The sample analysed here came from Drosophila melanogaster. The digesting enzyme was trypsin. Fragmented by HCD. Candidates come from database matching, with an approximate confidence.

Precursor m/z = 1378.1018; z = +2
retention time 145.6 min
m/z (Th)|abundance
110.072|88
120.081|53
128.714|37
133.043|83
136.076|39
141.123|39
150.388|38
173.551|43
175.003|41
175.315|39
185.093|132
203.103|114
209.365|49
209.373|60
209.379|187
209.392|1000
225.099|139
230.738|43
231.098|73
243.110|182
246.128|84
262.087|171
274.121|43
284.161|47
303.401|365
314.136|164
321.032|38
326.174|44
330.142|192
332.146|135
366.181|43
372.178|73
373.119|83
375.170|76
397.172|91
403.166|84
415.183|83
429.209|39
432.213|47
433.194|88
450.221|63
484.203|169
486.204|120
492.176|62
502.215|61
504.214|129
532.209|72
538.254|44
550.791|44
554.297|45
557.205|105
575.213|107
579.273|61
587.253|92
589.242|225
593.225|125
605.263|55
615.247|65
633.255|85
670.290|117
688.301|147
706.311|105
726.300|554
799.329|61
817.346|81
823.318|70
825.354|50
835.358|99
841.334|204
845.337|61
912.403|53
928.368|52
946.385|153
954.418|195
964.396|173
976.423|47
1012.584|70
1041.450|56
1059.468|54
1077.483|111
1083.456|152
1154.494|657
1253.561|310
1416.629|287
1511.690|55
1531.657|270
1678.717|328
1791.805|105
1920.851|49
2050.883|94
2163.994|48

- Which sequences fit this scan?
  TTETC[+57.0215]IEELFDYVAELDHC[+57.0215]VSHS (0.99)

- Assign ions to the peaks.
  y10 = 1154.494, y6 = 726.300, y14 = 1678.717, y11 = 1253.561, y12 = 1416.629, y13 = 1531.657, y5 = 589.242, y7 = 841.334, y8 = 954.418, y3 = 330.142, y2 = 243.110, b8 = 964.396, int TC[+57.0215] = 262.087, b3-H2O = 314.136, b8-H2O = 946.385, y9 = 1083.456, b6-H2O = 688.301, y2-H2O = 225.099, b3 = 332.146, b2-H2O = 185.093, int ETC[+57.0215]I = 504.214, b5 = 593.225, b2 = 203.103, b9 = 1077.483, b5-H2O = 575.213, y15 = 1791.805, b6 = 706.311, b7 = 835.358, Imm-H = 110.072, b4 = 433.194, int C[+57.0215]IE = 403.166, int C[+57.0215]I-CO = 246.128, b4-H2O = 415.183, Imm-C(cam) = 133.043, b7-H2O = 817.346, int TC[+57.0215]I = 375.170, int IEE = 372.178, int TE = 231.098, int C[+57.0215]IEE = 532.209, y7-H2O = 823.318, int TETC[+57.0215] = 492.176, b9-H2O = 1059.468, Imm-F = 120.081, y16 = 1920.851, int LDH = 366.181, int C[+57.0215]I = 274.121, Imm-Y = 136.076, y4 = 429.209